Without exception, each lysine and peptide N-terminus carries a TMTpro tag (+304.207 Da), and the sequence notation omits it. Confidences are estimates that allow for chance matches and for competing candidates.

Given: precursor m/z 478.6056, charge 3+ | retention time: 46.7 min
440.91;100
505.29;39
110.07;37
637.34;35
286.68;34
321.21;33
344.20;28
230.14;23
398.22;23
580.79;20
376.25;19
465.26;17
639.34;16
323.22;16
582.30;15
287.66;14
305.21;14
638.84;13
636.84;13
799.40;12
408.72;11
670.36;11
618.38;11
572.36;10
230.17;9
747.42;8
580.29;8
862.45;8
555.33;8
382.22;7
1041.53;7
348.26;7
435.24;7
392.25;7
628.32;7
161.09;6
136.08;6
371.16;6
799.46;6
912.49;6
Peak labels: 230.14 y3²⁺ +RQR, 572.36 y4 +L, 286.68 y4²⁺, 344.20 y5²⁺ +D, 408.72 y6²⁺ +E, 465.26 y7²⁺ +L, 376.25 b1 +A, 505.29 b2 +E, 618.38 b3 +L, 747.42 b4 +E, 862.45 b5 +D, 555.33 y4-NH3, 670.36 y5-NH3, 799.40 y6-NH3, 912.49 y7-NH3, 1041.53 y8-NH3, 348.26 a1, 305.21 intact tag
Potential peptides:
  AELEDLRQR: confident, 99%
Calculated monoisotopic mass: 1432.7959 Da; Explained intensity: 40%; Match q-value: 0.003; Source protein: E3 ubiquitin-protein ligase BRE1A (RNF20, Q5VTR2); Protein positions: 672-680; Precursor neutral mass: 1432.795 Da

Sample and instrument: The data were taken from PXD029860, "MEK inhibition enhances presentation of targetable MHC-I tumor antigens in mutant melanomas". organism=Homo sapiens. MHC-I peptide immunoprecipitation from melanoma cell lines treated with MEK inhibitors (binimetinib or trametinib), multiplexed quantitative LC-MS/MS on Orbitrap Q Exactive HF-X or Orbitrap Exploris 480. Proteins were cut into peptides with trypsin. Acquired on Orbitrap Exploris 480 with HCD.